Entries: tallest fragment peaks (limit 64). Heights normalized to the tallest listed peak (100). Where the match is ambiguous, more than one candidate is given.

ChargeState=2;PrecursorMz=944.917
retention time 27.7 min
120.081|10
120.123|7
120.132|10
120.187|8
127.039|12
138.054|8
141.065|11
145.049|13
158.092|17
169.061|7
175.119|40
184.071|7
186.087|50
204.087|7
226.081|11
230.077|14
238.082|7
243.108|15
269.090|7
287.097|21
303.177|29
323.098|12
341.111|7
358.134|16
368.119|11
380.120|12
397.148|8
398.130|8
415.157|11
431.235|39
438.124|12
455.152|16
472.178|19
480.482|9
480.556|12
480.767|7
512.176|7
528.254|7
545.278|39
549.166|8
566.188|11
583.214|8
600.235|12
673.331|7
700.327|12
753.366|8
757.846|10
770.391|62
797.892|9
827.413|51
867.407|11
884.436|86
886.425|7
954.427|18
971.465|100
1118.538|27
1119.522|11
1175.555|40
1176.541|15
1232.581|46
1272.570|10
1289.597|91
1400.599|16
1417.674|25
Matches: {"NAGN[+0.9840]NQGGGFSGGPQNQQR": 0.98}
Intensity explained: 75%; Bond coverage: 17 of 18; Order not shown by the fragments: N1-A2
Marked peaks:
ion	m/z
immonium F	120.081
a2	158.092
b2-NH3	169.061
y1	175.119
b2	186.087
b3-NH3	226.081
int. N[+0.9840]N	230.077
b3	243.108
int. GN[+0.9840]N	287.097
y2	303.177
b4-NH3	341.111
b4	358.134
int. GN[+0.9840]NQ	415.157
y3	431.235
b5-NH3	455.152
b5	472.178
y4-NH3	528.254
y4	545.278
b6-NH3	583.214
b6	600.235
y5	673.331
y14-H2O 2+	700.327
y6-NH3	753.366
y15-NH3 2+	757.846
y6	770.391
y7	827.413
y8-NH3	867.407
y8	884.436
y9	971.465
y10	1118.538
y11	1175.555
y12	1232.581
y13-NH3	1272.570
y13	1289.597

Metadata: Material from Drosophila melanogaster was analysed. Enzyme: trypsin. MS/MS on Q Exactive, fragmentation by HCD.